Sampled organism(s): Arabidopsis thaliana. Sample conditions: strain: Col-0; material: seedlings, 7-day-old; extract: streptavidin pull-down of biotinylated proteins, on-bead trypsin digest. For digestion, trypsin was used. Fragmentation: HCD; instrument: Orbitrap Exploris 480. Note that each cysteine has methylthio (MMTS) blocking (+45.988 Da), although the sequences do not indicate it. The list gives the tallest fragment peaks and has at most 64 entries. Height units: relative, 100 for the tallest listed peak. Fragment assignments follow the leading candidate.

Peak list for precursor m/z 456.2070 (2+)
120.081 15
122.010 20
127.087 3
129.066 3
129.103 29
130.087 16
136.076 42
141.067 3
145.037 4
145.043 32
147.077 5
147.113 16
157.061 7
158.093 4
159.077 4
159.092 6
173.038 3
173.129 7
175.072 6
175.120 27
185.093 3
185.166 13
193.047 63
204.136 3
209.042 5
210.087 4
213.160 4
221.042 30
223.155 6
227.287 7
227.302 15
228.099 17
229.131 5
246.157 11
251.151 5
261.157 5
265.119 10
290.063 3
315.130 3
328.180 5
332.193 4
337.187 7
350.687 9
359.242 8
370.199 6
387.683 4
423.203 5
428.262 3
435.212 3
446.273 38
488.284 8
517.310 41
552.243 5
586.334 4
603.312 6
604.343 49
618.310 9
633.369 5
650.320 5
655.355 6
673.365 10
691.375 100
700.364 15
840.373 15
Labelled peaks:
| m/z | ion |
|---|---|
| 175.120 | y1+ +R |
| 246.157 | y2+ +A |
| 359.242 | y3+ +I |
| 446.273 | y4+ +S |
| 517.310 | y5+ +A |
| 604.343 | y6+ +S |
| 691.375 | y7+ +S |
| 840.373 | y8+ +C |
| 221.042 | b2+ +AC |
| 158.093 | y1-NH3+ |
| 229.131 | y2-NH3+ |
| 428.262 | y4-H2O+ |
| 586.334 | y6-H2O+ |
| 673.365 | y7-H2O+ |
| 337.187 | y7-H2O++ |
| 290.063 | b3-H2O+ |
| 193.047 | a2+ |
| 141.067 | SA-H2O internal |
| 147.077 | SS-CO internal |
| 157.061 | SS-H2O internal |
| 159.077 | SA internal |
| 175.072 | SS internal |
Best match: ACSSASIAR
ID confidence: near certain
Explained intensity: 53%; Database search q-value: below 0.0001; Neutral mass: 910.399 Da